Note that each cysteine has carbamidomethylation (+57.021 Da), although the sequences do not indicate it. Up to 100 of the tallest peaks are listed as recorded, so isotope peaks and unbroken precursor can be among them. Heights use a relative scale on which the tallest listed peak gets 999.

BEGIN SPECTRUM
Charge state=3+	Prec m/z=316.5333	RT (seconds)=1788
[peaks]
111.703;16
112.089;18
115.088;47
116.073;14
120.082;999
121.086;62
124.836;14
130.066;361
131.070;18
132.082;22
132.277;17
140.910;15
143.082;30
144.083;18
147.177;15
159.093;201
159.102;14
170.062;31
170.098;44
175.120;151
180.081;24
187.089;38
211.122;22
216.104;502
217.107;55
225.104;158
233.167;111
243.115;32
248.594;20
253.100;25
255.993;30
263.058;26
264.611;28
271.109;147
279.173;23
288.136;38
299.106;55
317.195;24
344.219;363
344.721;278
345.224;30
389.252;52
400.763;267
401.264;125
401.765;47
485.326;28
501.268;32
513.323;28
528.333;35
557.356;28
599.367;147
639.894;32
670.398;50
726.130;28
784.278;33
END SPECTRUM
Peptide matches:
#1 FLAARTLR (0.95)
Precursor mass error: +7.2 ppm; Share of listed intensity explained: 55%; Bonds covered: 4 of 7; Protein: Protein-lysine N-methyltransferase EEF2KMT (EEF2KMT, Q96G04); Species: Homo sapiens; Order not fixed by the main ion series: A3-R5, T6-L7
Identified fragments: 175.12 = y1; 389.25 = y3; 344.22 = y6^2; 400.76 = y7^2; 528.33 = y4-NH3; 599.37 = y5-NH3; 670.40 = y6-NH3; 233.17 = a2; 115.09 = int. AA-CO; 143.08 = int. AA; 120.08 = immonium F; 121.09 = immonium F iso1; 344.72 = y6^2 iso1; 345.22 = y6^2 iso2; 401.26 = y7^2 iso1; 401.77 = y7^2 iso2

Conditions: Species of origin: Homo sapiens. Digestion enzyme: trypsin. MS2 fragmentation method: HCD.